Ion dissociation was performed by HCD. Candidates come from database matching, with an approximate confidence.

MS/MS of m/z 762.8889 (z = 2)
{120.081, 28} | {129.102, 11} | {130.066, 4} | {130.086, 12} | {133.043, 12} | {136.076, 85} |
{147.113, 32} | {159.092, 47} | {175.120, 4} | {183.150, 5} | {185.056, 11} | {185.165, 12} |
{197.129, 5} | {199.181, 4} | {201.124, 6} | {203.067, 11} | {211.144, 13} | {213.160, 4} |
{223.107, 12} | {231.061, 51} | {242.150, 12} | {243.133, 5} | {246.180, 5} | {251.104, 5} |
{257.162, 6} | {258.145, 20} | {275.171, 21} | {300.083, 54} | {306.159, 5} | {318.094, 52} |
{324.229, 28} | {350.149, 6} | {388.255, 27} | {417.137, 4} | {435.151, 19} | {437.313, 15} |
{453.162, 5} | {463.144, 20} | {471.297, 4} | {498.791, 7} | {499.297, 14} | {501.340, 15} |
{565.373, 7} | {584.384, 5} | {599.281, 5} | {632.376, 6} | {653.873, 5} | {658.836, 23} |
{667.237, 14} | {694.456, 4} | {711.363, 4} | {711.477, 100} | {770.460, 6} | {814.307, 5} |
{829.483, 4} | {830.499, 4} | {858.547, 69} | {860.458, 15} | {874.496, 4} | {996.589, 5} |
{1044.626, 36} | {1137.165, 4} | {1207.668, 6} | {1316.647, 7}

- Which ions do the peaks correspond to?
  147.113 = y1 +K; 275.171 = y2 +Q; 388.255 = y3 +L; 501.340 = y4 +L; 711.477 = y6 +PL; 858.547 = y7 +F; 1044.626 = y8 +W; 231.061 = b2 +DD; 318.094 = b3 +S; 667.237 = b5 +YW; 814.307 = b6 +F; 129.102 = y1-H2O; 130.086 = y1-NH3; 257.162 = y2-H2O; 258.145 = y2-NH3; 694.456 = y6-NH3; 300.083 = b3-H2O; 463.144 = b4-H2O; 203.067 = a2; 183.150 = internal PL-CO; 211.144 = internal PL; 223.107 = internal SY-CO; 242.150 = internal LQ; 251.104 = internal SY; 324.229 = internal PLL; 350.149 = internal YW; 437.313 = internal PLLL; 471.297 = internal FPLL; 565.373 = internal PLLLQ; 120.081 = immonium F; 136.076 = immonium Y; 159.092 = immonium W

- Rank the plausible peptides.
  DDSYWFPLLLQK (99%)